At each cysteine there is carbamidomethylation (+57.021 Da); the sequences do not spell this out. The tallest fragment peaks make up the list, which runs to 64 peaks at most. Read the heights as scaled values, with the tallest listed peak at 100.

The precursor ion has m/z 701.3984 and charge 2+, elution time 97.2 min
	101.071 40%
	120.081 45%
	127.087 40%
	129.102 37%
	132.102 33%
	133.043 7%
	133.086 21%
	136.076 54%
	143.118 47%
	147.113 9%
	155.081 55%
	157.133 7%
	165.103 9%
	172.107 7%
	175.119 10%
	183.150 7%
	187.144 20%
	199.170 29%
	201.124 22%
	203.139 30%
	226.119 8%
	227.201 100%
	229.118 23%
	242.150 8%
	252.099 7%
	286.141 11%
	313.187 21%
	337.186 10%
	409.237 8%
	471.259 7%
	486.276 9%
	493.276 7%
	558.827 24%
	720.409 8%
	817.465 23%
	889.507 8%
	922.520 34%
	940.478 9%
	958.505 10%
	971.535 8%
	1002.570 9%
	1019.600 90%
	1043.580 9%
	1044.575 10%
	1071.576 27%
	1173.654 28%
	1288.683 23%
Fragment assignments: 132.102 = y1; 203.139 = y2; 1019.600 = y9; 558.827 = y10++; 1173.654 = y11; 1288.683 = y12; 229.118 = b2; 286.141 = b3; 958.505 = b9; 1071.576 = b10; 313.187 = y3-H2O; 1002.570 = y9-NH3; 201.124 = a2; 720.409 = internal-PRPQLQ; 101.071 = imm Q
Best match: IDGPPPRPQLQAL
Confidence: 99%
PTMs: none; Error: +3.3 ppm; Intensity explained: 37%; Cleavages seen: 8 of 12; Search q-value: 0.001; Source protein: Alpha-1-B glycoprotein (A1BG, A0A8I3MIF9); Organism: Canis lupus; Precursor neutral mass: 1400.782 Da; Order taken from the database: P5-Q9

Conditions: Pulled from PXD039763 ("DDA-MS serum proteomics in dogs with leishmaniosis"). Species sampled: Canis lupus familiaris. Protein digestion was performed with trypsin. Instrument for these spectra: Q Exactive.